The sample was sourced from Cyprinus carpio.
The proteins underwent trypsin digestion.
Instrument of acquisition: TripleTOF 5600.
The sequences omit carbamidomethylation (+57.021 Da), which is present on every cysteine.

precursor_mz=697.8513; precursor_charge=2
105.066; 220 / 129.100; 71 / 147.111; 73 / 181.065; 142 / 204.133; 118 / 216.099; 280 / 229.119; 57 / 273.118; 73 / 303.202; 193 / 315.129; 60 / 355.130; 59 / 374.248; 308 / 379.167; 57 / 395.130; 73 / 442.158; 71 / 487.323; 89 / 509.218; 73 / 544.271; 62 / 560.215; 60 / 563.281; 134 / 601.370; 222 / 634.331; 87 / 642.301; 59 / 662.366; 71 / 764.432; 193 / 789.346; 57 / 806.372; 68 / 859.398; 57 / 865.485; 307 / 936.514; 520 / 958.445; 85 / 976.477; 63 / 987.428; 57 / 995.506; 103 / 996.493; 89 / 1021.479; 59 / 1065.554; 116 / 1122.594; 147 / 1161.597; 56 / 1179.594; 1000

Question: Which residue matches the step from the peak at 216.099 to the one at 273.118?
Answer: A difference of 57.019 is observed; it matches glycine (G), residue mass 57.021.

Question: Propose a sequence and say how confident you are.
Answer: SQGGEATYNIAVGK (99%)

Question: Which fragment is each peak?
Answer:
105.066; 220 unassigned / 129.100; 71 y1-H2O / 147.111; 73 y1 / 181.065; 142 unassigned / 204.133; 118 y2 / 216.099; 280 b2 / 229.119; 57 unassigned / 273.118; 73 b3 / 303.202; 193 y3 / 315.129; 60 GGEA internal / 355.130; 59 unassigned / 374.248; 308 unassigned / 379.167; 57 unassigned / 395.130; 73 unassigned / 442.158; 71 b5-NH3 / 487.323; 89 y5 / 509.218; 73 unassigned / 544.271; 62 unassigned / 560.215; 60 unassigned / 563.281; 134 unassigned / 601.370; 222 y6 / 634.331; 87 unassigned / 642.301; 59 unassigned / 662.366; 71 unassigned / 764.432; 193 y7 / 789.346; 57 unassigned / 806.372; 68 unassigned / 859.398; 57 unassigned / 865.485; 307 y8 / 936.514; 520 y9 / 958.445; 85 unassigned / 976.477; 63 unassigned / 987.428; 57 unassigned / 995.506; 103 unassigned / 996.493; 89 unassigned / 1021.479; 59 unassigned / 1065.554; 116 y10 / 1122.594; 147 y11 / 1161.597; 56 y12-H2O / 1179.594; 1000 y12

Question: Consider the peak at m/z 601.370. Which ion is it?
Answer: m/z 601.370 represents y6, namely the last 6 residues (NIAVGK), charge 1+.